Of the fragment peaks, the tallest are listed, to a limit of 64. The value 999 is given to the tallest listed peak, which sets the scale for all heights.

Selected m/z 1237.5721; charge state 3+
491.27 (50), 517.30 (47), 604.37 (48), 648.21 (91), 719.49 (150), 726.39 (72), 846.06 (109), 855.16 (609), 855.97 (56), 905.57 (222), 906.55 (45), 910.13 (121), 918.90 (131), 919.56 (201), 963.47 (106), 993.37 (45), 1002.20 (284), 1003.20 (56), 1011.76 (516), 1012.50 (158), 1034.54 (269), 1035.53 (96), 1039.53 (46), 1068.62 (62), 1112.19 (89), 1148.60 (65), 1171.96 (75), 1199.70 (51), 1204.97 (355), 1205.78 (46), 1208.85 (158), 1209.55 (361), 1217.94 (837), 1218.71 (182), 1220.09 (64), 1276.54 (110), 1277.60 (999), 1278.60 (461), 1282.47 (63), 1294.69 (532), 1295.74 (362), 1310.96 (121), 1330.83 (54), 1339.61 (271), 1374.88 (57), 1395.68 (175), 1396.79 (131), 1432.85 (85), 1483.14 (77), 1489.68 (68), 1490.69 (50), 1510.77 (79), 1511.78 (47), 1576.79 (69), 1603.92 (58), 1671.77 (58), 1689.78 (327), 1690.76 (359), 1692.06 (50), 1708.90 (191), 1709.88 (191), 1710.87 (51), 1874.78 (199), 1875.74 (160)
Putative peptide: (tmt)-DGDTQTDAGGEPDSLGQ(deam)QPTDTPYEWDLDK(tmt), possible, 55% or (tmt)-DGDTQ(deam)TDAGGEPDSLGQQPTDTPYEWDLDK(tmt), unlikely, 15% or (tmt)-DGDTQTDAGGEPDSLGQQ(deam)PTDTPYEWDLDK(tmt), unlikely, 10%
Positional isomers that this scan does not fully resolve.
Annotation (top candidate):
491.27 → y2
517.30 → b3
604.37 → y3
648.21 → y8 2+
719.49 → y4
855.16 → y12 2+
905.57 → y5
906.55 → y5 iso1
918.90 → y13 2+
1002.20 → b18 2+
1011.76 → y15 2+
1034.54 → y6
1035.53 → y6 iso1
1068.62 → y16 2+
1112.19 → y17 2+
1217.94 → y19 2+
1276.54 → b11
1294.69 → y8
1295.74 → y8 iso1
1310.96 → y21 2+
1395.68 → y9
1396.79 → y9 iso1
1432.85 → y24 2+
1483.14 → y25 2+
1510.77 → y10
1511.78 → y10 iso1
1671.77 → b15-NH3
1708.90 → y12
1709.88 → y12 iso1
1874.78 → b17
1875.74 → b17 iso1

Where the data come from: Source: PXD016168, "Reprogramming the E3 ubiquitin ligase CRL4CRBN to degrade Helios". The sample analysed here came from Homo sapiens. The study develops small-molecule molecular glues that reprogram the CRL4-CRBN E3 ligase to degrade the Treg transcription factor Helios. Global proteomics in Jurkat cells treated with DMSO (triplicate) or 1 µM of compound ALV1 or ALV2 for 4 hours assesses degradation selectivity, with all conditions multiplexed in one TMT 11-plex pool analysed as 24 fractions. Conditions of this sample: run type: fraction series; strain: Jurkat; material: cells; health: T-cell acute lymphoblastic leukemia cell line; time: 4 hours; tmt channels: vehicle (DMSO) x3, ALV1 1 µM, ALV2 1 µM; fraction: 23. Digestion enzyme: trypsin. For these measurements the instrument was Orbitrap Fusion Lumos and fragmentation was done by CID. Fragments were measured at unit resolution, so match them within 0.5 m/z.